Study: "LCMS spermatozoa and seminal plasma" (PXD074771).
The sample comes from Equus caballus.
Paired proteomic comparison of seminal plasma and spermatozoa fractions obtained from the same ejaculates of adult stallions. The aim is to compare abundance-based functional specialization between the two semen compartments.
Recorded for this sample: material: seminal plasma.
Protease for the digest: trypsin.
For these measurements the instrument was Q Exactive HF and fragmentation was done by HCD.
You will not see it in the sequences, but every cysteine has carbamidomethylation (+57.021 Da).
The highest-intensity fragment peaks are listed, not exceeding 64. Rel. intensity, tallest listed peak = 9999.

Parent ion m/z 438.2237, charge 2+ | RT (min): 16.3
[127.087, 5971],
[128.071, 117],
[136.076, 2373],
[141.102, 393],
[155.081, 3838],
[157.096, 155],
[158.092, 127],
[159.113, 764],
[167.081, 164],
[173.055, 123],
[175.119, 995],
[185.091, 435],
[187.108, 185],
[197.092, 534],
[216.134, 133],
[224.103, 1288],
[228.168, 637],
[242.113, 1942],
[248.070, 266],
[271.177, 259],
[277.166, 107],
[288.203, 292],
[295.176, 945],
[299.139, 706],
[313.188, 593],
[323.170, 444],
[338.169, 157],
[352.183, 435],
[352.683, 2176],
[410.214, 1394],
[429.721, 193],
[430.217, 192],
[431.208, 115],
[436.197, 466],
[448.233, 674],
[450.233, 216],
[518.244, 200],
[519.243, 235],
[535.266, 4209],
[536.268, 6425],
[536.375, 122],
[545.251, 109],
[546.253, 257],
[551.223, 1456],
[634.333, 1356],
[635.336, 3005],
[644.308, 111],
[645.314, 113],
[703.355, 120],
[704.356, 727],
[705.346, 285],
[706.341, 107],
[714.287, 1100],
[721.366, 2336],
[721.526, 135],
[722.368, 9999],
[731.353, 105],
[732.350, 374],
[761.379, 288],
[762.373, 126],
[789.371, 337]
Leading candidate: GPSVSCIR
Confidence in the match: 99%
Runners-up: none found
Intensity explained: 39% | Residues the ladder does not order: G1-P2
Fragment annotation:
a2: 127.09
b2: 155.08
y1-NH3: 158.09
y1: 175.12
b3-H2O: 224.10
b3: 242.11
y2-NH3: 271.18
y2: 288.20
b4-H2O: 323.17
y6-H2O++: 352.18
y3-NH3: 431.21
y3: 448.23
y4-NH3: 518.24
y4: 535.27
y5: 634.33
internal PSVSCI: 644.31
y6-H2O: 703.36
y6: 721.37